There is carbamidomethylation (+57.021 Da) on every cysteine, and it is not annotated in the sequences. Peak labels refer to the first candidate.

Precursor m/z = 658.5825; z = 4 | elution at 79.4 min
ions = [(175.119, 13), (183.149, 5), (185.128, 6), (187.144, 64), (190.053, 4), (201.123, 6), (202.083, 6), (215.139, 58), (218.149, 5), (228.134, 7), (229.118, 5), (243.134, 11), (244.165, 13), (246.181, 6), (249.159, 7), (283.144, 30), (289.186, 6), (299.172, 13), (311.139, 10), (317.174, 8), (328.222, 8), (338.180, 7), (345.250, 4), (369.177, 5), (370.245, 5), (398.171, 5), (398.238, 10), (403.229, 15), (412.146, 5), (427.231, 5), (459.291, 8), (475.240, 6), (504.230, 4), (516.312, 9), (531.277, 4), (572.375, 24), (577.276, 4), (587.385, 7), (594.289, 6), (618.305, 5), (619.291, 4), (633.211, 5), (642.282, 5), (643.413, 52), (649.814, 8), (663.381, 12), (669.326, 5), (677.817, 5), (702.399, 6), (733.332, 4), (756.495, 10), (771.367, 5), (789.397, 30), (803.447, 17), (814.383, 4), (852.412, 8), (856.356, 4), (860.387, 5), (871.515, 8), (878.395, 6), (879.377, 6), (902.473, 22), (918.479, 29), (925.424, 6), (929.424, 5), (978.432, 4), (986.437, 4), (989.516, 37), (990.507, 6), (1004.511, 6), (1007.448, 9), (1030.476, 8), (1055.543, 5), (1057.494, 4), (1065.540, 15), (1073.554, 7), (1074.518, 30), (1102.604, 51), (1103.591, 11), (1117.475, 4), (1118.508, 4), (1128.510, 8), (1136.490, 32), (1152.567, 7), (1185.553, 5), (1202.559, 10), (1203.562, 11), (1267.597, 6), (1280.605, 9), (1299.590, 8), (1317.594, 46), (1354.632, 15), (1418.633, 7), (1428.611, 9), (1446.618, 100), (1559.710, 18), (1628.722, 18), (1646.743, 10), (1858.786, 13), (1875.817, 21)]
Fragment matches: 246.181 -> y2 +VK | 345.250 -> y3 +V | 459.291 -> y4 +N | 572.375 -> y5 +L | 643.413 -> y6 +A | 756.495 -> y7 +L | 871.515 -> y8 +D | 311.139 -> b2 +YF | 398.171 -> b3 +S | 929.424 -> b8 | 1030.476 -> b9 +T | 1317.594 -> b12 +TGE | 1446.618 -> b13 +E | 1559.710 -> b14 +L | 1646.743 -> b15 +S | 1875.817 -> b17 +ND | 328.222 -> y3-NH3 | 1152.567 -> y22-NH3++ | 1428.611 -> b13-H2O | 1628.722 -> b15-H2O | 1858.786 -> b17-NH3 | 986.437 -> b18-NH3++ | 283.144 -> a2 | 1418.633 -> a13 | 299.172 -> int ALN | 398.238 -> int ALNV
Interpretation: YFSAVSHHTTGEELSNDLALNVVK
ID confidence: confident
Other contenders: n/a
Mods: none; Formula: C116H179N31O39; Bonds covered: 15 of 23; Neutral mass: 2630.301 Da; Order not fixed by the main ion series: Y1-F2, A4-H8, T10-E12, V23-K24

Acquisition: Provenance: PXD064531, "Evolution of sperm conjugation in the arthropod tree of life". Sample details: organism: Cuerna striata; material: spermatostyles (pooled from several males); extract: SDS-PAGE gel slice, in-gel tryptic digest; fraction: gel slice 2. enzyme=trypsin. These spectra were measured on Orbitrap Fusion Lumos.